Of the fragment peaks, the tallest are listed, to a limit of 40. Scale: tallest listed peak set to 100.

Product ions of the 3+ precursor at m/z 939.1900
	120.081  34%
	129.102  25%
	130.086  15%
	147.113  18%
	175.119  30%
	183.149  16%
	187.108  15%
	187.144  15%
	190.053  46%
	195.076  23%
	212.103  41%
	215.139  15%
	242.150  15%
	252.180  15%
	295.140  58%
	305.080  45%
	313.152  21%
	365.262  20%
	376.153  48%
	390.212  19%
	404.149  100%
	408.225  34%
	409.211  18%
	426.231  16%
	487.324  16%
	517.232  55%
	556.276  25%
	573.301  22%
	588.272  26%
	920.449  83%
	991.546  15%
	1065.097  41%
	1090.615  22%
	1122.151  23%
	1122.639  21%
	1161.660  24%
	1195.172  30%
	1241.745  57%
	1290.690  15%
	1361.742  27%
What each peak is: y1 +K (147.113); y11 (1241.745); y19++ (1065.097); y21++ +FI (1195.172); b2 +NP (212.103); b3 +T (313.152); b4 +L (426.231); b5 +F (573.301); y1-H2O (129.102); y1-NH3 (130.086); b2-NH3 (195.076); b3-H2O (295.140); b4-H2O (408.225); b4-NH3 (409.211); b5-NH3 (556.276); imm(F) (120.081)
ID: NPTLFIFAENDVVIPLKDVSLLTQK with an M+1 precursor (confidence 90%)
Explained intensity: 40% | Bond coverage: 7 of 24 | Precursor neutral mass: 2814.548 Da (M+1 peak) | Stretches of unproven order: N1-P2, F7-I14, P15-Q24

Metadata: Species sampled: Homo sapiens. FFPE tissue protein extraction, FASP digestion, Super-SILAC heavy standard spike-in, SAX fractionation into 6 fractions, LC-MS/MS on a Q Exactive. Recorded for this sample: material: prostate tissue, FFPE radical prostatectomy; method: Super-SILAC spike-in standard, Q Exactive; extract: whole cell protein extract, FASP digest, SAX fractionation. Cleaved with trypsin. The peptide ions were fragmented by HCD.